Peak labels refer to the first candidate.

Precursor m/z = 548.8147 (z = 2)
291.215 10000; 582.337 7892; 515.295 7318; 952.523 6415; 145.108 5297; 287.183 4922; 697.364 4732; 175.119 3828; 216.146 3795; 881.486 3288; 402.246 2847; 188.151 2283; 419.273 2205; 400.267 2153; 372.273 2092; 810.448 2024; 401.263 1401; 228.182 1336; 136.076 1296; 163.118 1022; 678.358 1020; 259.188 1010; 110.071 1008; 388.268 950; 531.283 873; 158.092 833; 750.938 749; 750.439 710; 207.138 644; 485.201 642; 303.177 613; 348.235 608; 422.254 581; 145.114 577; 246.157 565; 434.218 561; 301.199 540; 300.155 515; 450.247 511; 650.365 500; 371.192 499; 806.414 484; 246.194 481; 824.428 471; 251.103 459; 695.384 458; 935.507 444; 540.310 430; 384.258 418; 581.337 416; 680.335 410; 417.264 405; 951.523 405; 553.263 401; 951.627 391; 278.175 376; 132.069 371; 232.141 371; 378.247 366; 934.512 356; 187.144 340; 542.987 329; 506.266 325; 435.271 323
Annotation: y1+ +K(itraq4) = 291.215; y2+ +Q = 419.273; y3+ +Y = 582.337; y4+ +D = 697.364; y5+ +I = 810.448; y6+ +A = 881.486; b1+ +(itraq4)-A = 216.146; b2+ +A = 287.183; b3+ +I = 400.267; b4+ +D = 515.295; b5+ +Y = 678.358; b6+ +Q = 806.414; y2-H2O+ = 401.263; y2-NH3+ = 402.246; y4-NH3+ = 680.335; a1+ = 188.151; a2+ = 259.188; a3+ = 372.273; a5+ = 650.365; int(AID) = 300.155; Y immonium = 136.076; cleaved tag = 145.108
Top candidate: (itraq4)-AAIDYQK(itraq4) [0.99]
Modified residues: an iTRAQ 4-plex tag on the N-terminus and an iTRAQ 4-plex tag on K7; Molecular formula: C44[13C]6H81N11[15N]2O14; Calculated monoisotopic mass: 1095.6168 Da; Matched intensity: 68%; Bond coverage: 6 of 6; Protein match: S-adenosylmethionine synthase isoform type-2 (Mat2a, Q3THS6); Observed mass: 1095.615 Da

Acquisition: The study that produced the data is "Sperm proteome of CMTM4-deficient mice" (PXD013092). Sample species: Mus musculus. Digestion enzyme: trypsin. Which instrument? Q Exactive.